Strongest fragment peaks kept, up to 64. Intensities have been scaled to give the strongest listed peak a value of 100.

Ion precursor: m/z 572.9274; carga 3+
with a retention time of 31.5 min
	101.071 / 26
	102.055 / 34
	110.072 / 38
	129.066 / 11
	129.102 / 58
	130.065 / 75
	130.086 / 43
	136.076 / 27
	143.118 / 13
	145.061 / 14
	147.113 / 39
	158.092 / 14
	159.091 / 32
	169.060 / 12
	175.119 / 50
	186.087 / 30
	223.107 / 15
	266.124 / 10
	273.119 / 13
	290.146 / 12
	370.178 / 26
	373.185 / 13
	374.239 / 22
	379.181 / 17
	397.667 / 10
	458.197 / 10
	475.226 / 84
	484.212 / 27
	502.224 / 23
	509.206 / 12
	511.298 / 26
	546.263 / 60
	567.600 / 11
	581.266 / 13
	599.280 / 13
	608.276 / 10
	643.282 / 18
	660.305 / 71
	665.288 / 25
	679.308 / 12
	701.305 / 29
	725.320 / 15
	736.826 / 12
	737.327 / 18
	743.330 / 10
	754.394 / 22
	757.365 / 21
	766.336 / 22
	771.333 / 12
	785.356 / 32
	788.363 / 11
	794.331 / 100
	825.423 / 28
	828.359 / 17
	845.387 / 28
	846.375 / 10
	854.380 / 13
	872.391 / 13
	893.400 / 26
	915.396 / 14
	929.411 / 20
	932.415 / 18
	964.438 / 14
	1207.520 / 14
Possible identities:
  ESREPWSGQNAGQDR, 99%
Molecular formula: C69H105N25O27
Error: -0.5 ppm
Explained intensity: 49%
Bonds covered: 11 of 14
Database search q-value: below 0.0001
Protein match: Protein lingerer (lig, Q86S05)
Location: 201-215
Organism: Drosophila melanogaster
Stretches of unproven order: E1-R3, G12-Q13
What each peak is: 101.071 [imm. Q] | 102.055 [a1] | 129.066 [AG internal] | 145.061 [SG internal] | 158.092 [y1-17] | 159.091 [imm. W] | 175.119 [y1] | 186.087 [GQ internal] | 273.119 [y2-17] | 290.146 [y2] | 373.185 [b3] | 458.197 [y4-17] | 475.226 [y4] | 484.212 [b4-18] | 502.224 [b4] | 546.263 [y5] | 581.266 [b5-18] | 599.280 [b5] | 608.276 [y11(2+)] | 643.282 [y6-17] | 660.305 [y6] | 757.365 [a6] | 771.333 [y7-17] | 785.356 [b6] | 788.363 [y7] | 828.359 [y8-17] | 845.387 [y8] | 854.380 [b7-18] | 872.391 [b7] | 915.396 [y9-17] | 929.411 [b8] | 932.415 [y9]

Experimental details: Species: Drosophila melanogaster. The enzyme used for digestion was trypsin. How were the spectra acquired? On Q Exactive, using HCD.